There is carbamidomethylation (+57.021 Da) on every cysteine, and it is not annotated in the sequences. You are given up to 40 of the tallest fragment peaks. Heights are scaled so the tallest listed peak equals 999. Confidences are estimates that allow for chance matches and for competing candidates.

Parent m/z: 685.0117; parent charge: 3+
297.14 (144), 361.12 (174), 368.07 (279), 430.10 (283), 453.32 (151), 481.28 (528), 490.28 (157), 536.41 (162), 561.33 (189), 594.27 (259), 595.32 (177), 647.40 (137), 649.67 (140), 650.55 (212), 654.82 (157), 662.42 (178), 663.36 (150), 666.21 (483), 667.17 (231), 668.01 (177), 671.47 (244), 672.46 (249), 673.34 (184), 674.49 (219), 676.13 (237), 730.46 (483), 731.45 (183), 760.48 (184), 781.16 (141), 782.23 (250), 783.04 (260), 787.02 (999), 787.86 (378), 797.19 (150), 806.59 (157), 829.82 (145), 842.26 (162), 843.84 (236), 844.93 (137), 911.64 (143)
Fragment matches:
297.14	b3
361.12	y3
368.07	b4
481.28	b5
490.28	y4
561.33	y5
594.27	b6
647.40	b12 2+
666.21	y12 2+
730.46	y13 2+
760.48	y7
787.02	y14 2+
843.84	y15 2+
First choice: [-17.0265]-QANAIIEDAKQQAQAEGER
Match probability: 99%
Modified residues: cyclisation to pyroglutamate on the N-terminus | Molecular formula: C84H137N27O33 | Monoisotopic mass: 2051.9872 Da | Neutral mass: 2052.013 Da | Stretches of unproven order: Q1-N3, D8-Q12, A13-Q14, G17-R19

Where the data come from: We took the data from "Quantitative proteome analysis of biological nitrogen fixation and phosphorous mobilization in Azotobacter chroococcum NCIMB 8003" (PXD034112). Conditions of this sample: organism: Azotobacter chroococcum; strain: NCIMB 8003; material: cells. The peptides result from digestion with trypsin. Spectra were acquired by CID fragmentation; the instrument was Orbitrap Fusion. Expect fragment mass errors of up to 0.5 m/z.